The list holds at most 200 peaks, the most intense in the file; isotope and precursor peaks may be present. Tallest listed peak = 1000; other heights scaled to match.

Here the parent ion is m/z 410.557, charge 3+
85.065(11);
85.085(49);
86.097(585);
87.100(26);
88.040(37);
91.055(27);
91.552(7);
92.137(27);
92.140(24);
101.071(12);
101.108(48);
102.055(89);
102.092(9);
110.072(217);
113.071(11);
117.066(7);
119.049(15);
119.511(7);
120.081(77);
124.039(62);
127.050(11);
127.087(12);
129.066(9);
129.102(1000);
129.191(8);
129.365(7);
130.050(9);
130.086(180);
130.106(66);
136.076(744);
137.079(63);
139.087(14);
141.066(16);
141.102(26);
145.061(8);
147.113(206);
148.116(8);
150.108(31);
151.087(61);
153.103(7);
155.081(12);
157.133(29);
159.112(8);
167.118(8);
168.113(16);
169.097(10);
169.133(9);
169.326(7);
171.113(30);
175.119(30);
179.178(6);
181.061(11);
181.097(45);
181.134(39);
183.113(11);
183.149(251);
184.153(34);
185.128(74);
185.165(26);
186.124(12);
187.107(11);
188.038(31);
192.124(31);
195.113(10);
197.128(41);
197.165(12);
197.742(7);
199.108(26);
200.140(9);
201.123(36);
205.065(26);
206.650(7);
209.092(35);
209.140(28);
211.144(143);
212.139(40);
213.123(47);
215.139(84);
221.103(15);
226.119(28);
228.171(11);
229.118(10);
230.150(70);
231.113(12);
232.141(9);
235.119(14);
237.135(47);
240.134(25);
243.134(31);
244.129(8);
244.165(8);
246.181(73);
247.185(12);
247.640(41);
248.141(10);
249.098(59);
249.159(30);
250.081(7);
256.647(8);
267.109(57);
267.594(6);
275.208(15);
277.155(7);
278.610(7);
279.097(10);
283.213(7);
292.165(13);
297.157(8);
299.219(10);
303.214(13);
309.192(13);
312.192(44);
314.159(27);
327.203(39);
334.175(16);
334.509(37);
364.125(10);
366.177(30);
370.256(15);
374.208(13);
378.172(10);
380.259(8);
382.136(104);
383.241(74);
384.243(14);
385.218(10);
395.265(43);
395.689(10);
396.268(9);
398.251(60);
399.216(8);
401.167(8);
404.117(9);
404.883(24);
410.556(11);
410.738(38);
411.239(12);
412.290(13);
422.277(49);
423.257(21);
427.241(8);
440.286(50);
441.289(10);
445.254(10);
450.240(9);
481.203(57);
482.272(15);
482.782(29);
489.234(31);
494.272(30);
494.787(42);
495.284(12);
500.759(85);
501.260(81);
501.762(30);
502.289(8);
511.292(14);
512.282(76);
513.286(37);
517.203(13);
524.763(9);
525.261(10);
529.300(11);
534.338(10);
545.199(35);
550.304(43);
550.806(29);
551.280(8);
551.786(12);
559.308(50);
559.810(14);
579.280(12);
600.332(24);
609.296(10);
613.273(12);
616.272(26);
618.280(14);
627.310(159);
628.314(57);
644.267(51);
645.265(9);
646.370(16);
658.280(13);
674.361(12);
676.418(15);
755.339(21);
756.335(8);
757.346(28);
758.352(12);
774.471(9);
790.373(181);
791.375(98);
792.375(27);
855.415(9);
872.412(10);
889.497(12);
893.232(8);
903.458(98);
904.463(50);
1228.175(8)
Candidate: KTPLYDEHVK, 99%
Chemical formula: C56H88N14O17; Monoisotopic mass: 1228.6452 Da; Taxon: Tepidimicrobium xylanilyticum; Precursor neutral mass: 1228.649 Da; Order taken from the database: none
Assigned peaks: immonium L/I 86.097 | immonium L/I M+1 87.100 | immonium D 88.040 | a1 101.108 | immonium E 102.055 | immonium H 110.072 | y1-18 129.102 | y1-17 130.086 | immonium Y 136.076 | immonium Y M+1 137.079 | y1 147.113 | y1 M+1 148.116 | int. TP-28 171.113 | int. TP-18 181.097 | int. PL-28 183.149 | int. PL-28 M+1 184.153 | y3^2 192.124 | int. TP 199.108 | int. HV-28 209.140 | int. PL 211.144 | b2-18 212.139 | b2-17 213.123 | y2-18 228.171 | b2 230.150 | int. HV 237.135 | y2 246.181 | y2 M+1 247.185 | y4-18^2 247.640 | y4-18^2 M+1 248.141 | int. EH-18 249.098 | int. LY-28 249.159 | y4^2 256.647 | int. EH 267.109 | int. LY 277.155 | int. YD 279.097 | b3-18 309.192 | int. TPL 312.192 | y5^2 314.159 | b3 327.203 | y8^3 334.175 | int. DEH-18 364.125 | int. EHV 366.177 | int. PLY 374.208 | int. DEH 382.136 | y3 383.241 | y3 M+1 384.243 | y6^2 395.689 | parent-17^3 404.883 | parent^3 410.556 | a4 412.290 | b4-18 422.277 | b4-17 423.257 | b4 440.286 | b4 M+1 441.289 | int. DEHV 481.203 | int. PLYD 489.234 | y4-18 494.272 | y8^2 500.759 | y8^2 M+1 501.260 | y8^2 M+2 501.762 | y4 512.282 | y4 M+1 513.286 | int. YDEH 545.199 | y9^2 551.280 | y5-18 609.296 | int. PLYDE 618.280 | y5 627.310 | y5 M+1 628.314 | int. PLYDEH 755.339 | y6 790.373 | y6 M+1 791.375 | y6 M+2 792.375 | y7 903.458 | y7 M+1 904.463

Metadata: The sample: organism: SEM1b microbial consortium (Ruminiclostridium thermocellum, Coprothermobacter proteolyticus, Methanothermobacter thermautotrophicus and others); material: cells from culture; medium: spruce cellulose medium; time: 38 h. Enzymatic digestion was performed using trypsin. Measured on Q Exactive (HCD).